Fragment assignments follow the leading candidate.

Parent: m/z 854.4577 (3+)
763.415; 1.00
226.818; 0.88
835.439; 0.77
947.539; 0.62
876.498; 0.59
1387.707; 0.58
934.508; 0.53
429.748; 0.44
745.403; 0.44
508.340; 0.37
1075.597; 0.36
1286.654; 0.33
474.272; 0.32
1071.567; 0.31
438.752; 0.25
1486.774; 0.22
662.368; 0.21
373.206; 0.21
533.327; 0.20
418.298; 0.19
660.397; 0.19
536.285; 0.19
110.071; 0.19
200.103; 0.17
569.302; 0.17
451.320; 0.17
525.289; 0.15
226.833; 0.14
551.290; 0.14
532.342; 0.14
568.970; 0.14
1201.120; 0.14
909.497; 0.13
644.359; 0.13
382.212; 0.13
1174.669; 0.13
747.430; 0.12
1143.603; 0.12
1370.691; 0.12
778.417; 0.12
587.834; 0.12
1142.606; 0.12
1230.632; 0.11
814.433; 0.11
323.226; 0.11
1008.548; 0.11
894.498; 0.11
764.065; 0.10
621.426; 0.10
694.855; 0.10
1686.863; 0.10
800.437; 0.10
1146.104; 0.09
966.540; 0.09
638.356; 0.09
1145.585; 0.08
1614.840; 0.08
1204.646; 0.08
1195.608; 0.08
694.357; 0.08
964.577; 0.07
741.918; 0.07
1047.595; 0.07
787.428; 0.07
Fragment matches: 110.071 = imm(H), 200.103 = AQ internal, 418.298 = b1, 533.327 = b2, 536.285 = y9++, 551.290 = y4, 644.359 = b3-H2O, 662.368 = b3, 694.357 = y13++, 694.855 = y13++ M+1, 745.403 = b4-H2O, 763.415 = b4, 778.417 = y6, 814.433 = b13++, 835.439 = y7, 876.498 = b5, 934.508 = y8, 947.539 = b6, 1047.595 = a7, 1071.567 = y9, 1075.597 = b7, 1142.606 = y10, 1143.603 = y10 M+1, 1174.669 = b8, 1286.654 = y12, 1370.691 = y13-NH3, 1387.707 = y13, 1486.774 = y14, 1614.840 = y15
First choice: [TMTpro]-IDETIAQVTGSAHVGNLYVNR - firm
Precursor mass error: -2.2 ppm; Intensity explained: 59%; Order taken from the database: G10-S11, N16-L17, Y18-R21

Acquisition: Protease: trypsin. Data were collected on Orbitrap Fusion Lumos.